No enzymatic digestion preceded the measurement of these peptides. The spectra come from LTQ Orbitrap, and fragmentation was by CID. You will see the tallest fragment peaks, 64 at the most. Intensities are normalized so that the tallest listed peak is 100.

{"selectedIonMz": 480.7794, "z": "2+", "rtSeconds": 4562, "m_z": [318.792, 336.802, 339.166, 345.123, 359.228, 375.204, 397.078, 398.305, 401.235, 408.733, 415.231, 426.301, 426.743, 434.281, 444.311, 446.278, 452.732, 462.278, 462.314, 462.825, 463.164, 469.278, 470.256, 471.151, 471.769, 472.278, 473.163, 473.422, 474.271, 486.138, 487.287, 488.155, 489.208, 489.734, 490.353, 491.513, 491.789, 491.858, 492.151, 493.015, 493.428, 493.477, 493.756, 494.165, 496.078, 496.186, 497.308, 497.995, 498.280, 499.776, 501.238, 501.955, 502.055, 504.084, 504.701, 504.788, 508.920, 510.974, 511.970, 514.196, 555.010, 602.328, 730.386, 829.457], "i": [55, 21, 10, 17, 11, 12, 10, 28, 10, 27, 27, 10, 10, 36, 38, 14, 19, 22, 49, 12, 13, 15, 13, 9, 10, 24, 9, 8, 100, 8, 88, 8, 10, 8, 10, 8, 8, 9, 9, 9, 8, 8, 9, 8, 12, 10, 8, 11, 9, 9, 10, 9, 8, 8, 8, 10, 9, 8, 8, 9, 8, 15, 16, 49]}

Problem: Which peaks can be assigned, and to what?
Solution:
* 359.228 = y3+
* 487.287 = y4+
* 375.204 = b4+
* 474.271 = b5+
* 602.328 = b6+
* 730.386 = b7+
* 829.457 = b8+
* 469.278 = y4-H2O+
* 470.256 = y4-NH3+
* 446.278 = a5+
* 471.769 = precursor-H2O++

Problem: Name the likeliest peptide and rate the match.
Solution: FAVGVQQVL
Probability correct: 99%
Could also be: none in contention

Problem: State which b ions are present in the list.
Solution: b4, b5, b6, b7 and b8.